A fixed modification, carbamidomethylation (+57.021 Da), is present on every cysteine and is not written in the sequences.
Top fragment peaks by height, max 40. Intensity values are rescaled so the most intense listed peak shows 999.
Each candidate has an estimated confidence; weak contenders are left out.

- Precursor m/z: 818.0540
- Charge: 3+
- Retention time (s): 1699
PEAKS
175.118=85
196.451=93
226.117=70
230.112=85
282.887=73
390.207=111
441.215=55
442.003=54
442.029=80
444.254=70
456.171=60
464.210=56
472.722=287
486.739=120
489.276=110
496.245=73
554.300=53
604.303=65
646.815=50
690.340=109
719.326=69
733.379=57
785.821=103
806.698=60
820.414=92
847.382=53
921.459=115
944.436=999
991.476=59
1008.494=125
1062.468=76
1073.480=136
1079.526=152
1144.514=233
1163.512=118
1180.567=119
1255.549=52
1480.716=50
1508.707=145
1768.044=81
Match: RSTVTSTSTSATQAEPQDDVSGAR
Match probability: 0.99
Mods: none
Monoisotopic mass: 2451.1474 Da
Error: -2.9 ppm
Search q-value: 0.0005
Protein: Proline dehydrogenase (prodhb, A0A671XMM6)
Species: Sparus aurata
Observed mass: 2451.140 Da
Specificity: one end was not made by the enzyme
Peak annotations:
175.118,y1
226.117,int(PQ)
230.112,int(TQ)
390.207,y4
444.254,b4
456.171,int(PQDD)
464.210,y9-NH3^2
472.722,y9^2
489.276,y5
604.303,y6
690.340,b14^2
719.326,y7
733.379,b7
820.414,b8
847.382,y8
921.459,b9
944.436,y9
1008.494,b10
1073.480,y10
1079.526,b11
1144.514,y11
1180.567,b12
1255.549,y12-NH3
1480.716,a15
1508.707,b15

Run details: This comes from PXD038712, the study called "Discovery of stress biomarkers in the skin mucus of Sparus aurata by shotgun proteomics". Sample origin: Sparus aurata. Sample conditions: material: skin mucus; treatment: hypoxia. Proteolysis was carried out with trypsin. Measured on Q Exactive.